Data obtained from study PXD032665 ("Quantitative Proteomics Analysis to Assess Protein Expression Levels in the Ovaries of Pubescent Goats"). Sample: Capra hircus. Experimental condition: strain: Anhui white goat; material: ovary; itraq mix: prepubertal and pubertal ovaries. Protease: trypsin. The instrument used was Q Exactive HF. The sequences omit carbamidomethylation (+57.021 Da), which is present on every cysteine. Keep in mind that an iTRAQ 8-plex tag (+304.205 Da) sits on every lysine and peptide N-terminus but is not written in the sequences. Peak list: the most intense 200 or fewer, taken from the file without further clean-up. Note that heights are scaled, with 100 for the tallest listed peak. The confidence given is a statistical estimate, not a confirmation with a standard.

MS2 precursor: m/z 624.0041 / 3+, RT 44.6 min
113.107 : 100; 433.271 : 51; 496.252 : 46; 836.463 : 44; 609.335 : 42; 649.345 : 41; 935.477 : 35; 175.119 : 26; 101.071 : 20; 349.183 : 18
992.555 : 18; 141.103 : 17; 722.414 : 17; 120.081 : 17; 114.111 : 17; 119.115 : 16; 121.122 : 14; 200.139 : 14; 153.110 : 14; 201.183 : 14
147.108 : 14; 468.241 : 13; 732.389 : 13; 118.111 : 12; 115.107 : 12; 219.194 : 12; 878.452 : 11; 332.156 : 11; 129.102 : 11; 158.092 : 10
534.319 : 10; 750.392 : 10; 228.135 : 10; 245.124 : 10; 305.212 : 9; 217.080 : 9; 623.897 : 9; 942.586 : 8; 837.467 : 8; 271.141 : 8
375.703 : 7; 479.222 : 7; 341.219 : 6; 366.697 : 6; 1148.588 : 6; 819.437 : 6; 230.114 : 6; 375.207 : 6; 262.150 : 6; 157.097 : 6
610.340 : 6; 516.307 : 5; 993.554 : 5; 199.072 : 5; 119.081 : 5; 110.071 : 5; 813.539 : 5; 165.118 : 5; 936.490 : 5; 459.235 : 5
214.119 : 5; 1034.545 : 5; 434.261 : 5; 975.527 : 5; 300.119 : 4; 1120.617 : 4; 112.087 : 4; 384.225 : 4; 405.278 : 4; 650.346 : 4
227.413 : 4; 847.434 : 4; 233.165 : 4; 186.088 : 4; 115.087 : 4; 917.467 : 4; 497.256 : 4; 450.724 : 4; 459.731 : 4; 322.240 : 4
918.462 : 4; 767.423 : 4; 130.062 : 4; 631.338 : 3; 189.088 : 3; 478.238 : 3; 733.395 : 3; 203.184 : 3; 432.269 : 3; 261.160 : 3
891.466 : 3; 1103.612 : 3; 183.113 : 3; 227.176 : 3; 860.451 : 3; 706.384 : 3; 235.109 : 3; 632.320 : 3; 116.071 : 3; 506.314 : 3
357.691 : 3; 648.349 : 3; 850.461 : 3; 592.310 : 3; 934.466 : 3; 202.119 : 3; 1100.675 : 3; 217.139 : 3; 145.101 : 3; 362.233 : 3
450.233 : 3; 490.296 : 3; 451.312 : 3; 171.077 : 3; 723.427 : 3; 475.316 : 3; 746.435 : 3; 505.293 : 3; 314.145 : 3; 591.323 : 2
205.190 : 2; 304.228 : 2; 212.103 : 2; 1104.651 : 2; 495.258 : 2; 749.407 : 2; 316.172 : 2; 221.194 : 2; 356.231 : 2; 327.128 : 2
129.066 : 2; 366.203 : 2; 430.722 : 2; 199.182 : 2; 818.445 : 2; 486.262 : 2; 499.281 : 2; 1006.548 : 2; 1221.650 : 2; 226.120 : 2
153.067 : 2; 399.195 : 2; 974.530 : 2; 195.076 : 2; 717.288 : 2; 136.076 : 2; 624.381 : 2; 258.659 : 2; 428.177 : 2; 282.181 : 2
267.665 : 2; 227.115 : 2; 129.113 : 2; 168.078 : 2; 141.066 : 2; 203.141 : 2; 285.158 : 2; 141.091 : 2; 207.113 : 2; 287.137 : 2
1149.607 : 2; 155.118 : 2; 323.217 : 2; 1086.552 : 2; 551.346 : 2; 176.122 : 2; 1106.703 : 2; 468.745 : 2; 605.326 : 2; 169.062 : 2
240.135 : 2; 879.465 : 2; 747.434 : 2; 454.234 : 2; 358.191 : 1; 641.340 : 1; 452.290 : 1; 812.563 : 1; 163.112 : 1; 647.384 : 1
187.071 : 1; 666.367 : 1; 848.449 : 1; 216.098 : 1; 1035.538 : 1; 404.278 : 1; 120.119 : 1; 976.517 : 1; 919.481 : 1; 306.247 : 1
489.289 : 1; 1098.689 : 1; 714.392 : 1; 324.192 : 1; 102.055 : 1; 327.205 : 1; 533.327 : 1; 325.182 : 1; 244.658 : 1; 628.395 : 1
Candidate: QTDTQGVNLLFSSR (0.99)
Elemental formula: C73[13C]7H132N23[15N]O27
Monoisotopic mass: 1868.9899 Da
Precursor error: +0.3 ppm
Cleavages seen: 13 of 13
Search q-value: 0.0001
Protein's organism: Capra hircus
Measured neutral mass: 1868.990 Da
Stretches of unproven order: none
Ion assignments:
mz,ion
175.12,y1 +R
262.15,y2 +S
349.18,y3 +S
496.25,y4 +F
609.34,y5 +L
722.41,y6 +L
836.46,y7 +N
992.56,y9 +GV
1120.62,y10 +Q
1221.65,y11 +T
433.27,b1 +Q
534.32,b2 +T
649.35,b3 +D
750.39,b4 +T
878.45,b5 +Q
935.48,b6 +G
1034.55,b7 +V
1148.59,b8 +N
158.09,y1-NH3
245.12,y2-NH3
332.16,y3-NH3
478.24,y4-H2O
479.22,y4-NH3
591.32,y5-H2O
592.31,y5-NH3
818.45,y7-H2O
819.44,y7-NH3
975.53,y9-NH3
516.31,b2-H2O
631.34,b3-H2O
632.32,b3-NH3
732.39,b4-H2O
860.45,b5-H2O
917.47,b6-H2O
405.28,a1
850.46,a5
1006.55,a7
129.10,int(GV-CO)
157.10,int(GV)
186.09,int(QG)
189.09,int(TD-CO)
199.07,int(TD-H2O)
199.18,int(LL-CO)
200.14,int(NL-CO)
202.12,int(TQ-CO)
207.11,int(FS-CO)
212.10,int(TQ-H2O)
214.12,int(VN)
217.08,int(TD)
227.18,int(LL)
228.14,int(NL)
230.11,int(TQ)
233.17,int(LF-CO)
235.11,int(FS)
261.16,int(LF)
271.14,int(GVN)
285.16,int(QGV)
287.14,int(TQG)
327.21,int(VNL)
341.22,int(NLL)
384.23,int(GVNL)
101.07,Imm-Q
112.09,Imm-R-NH3
129.11,Imm-R
305.21,cleaved tag
113.11,tag reporter
114.11,tag reporter
115.11,tag reporter
118.11,tag reporter
119.12,tag reporter
120.12,tag reporter
121.12,tag reporter
176.12,y1 isotope
497.26,y4 isotope
610.34,y5 isotope
650.35,b3 isotope
733.40,b4-H2O isotope
837.47,y7 isotope
993.55,y9 isotope